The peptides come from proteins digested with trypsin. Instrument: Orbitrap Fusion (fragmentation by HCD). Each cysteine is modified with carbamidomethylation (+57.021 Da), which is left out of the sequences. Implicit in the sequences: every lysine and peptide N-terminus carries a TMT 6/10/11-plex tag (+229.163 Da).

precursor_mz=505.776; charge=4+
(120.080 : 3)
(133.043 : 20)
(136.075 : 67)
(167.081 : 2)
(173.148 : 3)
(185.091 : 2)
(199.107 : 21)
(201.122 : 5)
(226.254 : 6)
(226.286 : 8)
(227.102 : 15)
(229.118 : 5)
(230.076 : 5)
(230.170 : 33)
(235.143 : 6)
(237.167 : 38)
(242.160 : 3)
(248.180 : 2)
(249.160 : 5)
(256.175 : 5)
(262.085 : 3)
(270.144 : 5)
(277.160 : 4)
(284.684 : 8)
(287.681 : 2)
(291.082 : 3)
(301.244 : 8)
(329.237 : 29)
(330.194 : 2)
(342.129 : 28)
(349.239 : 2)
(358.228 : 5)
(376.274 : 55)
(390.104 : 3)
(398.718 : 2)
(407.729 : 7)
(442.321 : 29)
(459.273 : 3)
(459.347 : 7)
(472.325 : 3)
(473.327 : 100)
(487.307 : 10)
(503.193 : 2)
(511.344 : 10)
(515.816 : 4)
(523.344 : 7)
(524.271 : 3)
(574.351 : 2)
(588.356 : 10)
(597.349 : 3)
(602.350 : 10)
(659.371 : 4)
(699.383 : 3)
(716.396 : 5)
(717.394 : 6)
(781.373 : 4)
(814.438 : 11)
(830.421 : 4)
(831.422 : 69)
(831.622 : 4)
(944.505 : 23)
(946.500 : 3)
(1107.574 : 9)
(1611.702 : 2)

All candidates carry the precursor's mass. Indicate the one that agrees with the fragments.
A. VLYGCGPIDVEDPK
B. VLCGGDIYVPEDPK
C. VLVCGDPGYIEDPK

The peptide is VLCGGDIYVPEDPK (B). Ion types: b and y; matched: 7 for A, 15 for B and 7 for C.

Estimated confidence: firm, 99%
Labelled peaks: Imm-C(cam) 133.043 | Imm-Y 136.075 | int(PE-CO) 199.107 | int(DI-CO) 201.122 | int(PE) 227.102 | int(DI) 229.118 | int(GGD) 230.076 | whole tag 230.170 | y2²⁺ 237.167 | a1 301.244 | b1 329.237 | int(PED) 342.129 | y1 376.274 | int(CGGD) 390.104 | y5-H2O²⁺ 398.718 | y5²⁺ 407.729 | b2 442.321 | y2 473.327 | a3 574.351 | y3 588.356 | b3 602.350 | b4 659.371 | y4-H2O 699.383 | b5 716.396 | y4 717.394 | y12-NH3²⁺ 781.373 | y5 814.438 | b6 831.422 | b7 944.505 | b8 1107.574